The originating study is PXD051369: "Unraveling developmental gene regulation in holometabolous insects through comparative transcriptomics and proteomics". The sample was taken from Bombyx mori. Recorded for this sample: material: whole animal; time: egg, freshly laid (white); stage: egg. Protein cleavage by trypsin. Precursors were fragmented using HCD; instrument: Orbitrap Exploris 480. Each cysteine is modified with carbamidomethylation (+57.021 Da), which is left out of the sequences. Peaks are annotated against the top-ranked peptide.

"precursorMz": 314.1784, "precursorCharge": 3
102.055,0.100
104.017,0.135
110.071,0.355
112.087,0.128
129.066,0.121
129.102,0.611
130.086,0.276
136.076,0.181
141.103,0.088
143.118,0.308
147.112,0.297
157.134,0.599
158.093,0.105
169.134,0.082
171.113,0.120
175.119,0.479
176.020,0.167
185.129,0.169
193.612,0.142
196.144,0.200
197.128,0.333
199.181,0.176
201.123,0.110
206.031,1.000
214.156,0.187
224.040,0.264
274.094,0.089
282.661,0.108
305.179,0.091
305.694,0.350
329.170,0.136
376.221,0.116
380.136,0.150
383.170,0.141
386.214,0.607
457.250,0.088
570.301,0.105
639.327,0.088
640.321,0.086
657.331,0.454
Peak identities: y1 +K 147.112, y3 +TQ 376.221, y5 +GH 570.301, y6 +S 657.331, y6++ 329.170, b2 +VA 171.113, y1-H2O 129.102, y1-NH3 130.086, y6-H2O 639.327, a2 143.118, int SGHT 383.170, immonium H 110.071
Sequence: VALSGHTQK, confident, 99%
Calculated mass: 939.5138 Da | Mass error: -0.4 ppm | Intensity explained: 32% | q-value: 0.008 | Protein match: DNA repair protein RAD50 (A0A8R2LWW5) | Residues: 435-443 | Protein's organism: Bombyx mori | Residues the ladder does not order: V1-A2, G5-H6, T7-Q8